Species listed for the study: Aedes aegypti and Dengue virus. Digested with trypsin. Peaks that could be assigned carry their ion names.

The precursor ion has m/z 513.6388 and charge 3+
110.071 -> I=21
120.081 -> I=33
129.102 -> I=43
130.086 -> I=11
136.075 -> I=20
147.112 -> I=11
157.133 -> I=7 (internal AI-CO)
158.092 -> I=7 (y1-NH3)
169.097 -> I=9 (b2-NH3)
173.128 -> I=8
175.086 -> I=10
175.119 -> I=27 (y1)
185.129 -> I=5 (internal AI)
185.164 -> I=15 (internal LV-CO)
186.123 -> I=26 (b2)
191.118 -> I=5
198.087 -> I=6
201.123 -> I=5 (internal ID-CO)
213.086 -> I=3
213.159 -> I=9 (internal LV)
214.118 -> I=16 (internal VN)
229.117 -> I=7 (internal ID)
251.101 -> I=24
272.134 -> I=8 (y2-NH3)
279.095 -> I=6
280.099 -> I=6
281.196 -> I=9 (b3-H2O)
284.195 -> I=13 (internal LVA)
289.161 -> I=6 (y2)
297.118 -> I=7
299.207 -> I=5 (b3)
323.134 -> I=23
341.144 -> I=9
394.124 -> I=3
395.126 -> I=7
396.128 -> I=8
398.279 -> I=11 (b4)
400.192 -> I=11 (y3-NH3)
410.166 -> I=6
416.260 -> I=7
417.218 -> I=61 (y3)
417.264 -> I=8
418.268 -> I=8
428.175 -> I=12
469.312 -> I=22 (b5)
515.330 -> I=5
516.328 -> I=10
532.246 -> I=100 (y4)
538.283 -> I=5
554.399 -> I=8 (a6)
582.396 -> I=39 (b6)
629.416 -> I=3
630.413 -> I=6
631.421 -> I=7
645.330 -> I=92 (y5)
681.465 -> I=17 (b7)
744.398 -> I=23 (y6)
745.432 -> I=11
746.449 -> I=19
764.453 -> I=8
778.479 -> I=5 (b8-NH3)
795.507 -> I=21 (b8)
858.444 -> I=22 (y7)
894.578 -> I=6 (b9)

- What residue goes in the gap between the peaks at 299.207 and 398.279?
  Gap: 99.072 | Match: valine (V) | Residue mass: 99.068

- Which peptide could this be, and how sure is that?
  GKLVAIVNVIDQNR, firm

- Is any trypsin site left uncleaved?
  The chain stayed uncut after K2, which makes 1.

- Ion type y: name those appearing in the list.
  y1, y2, y3, y4, y5, y6 and y7.

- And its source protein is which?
  Large ribosomal subunit protein eL14 (AaeL_AAEL011447, Q16Q18, Aedes aegypti), residues 73 to 86 (not unique: other genes encoding it, 1).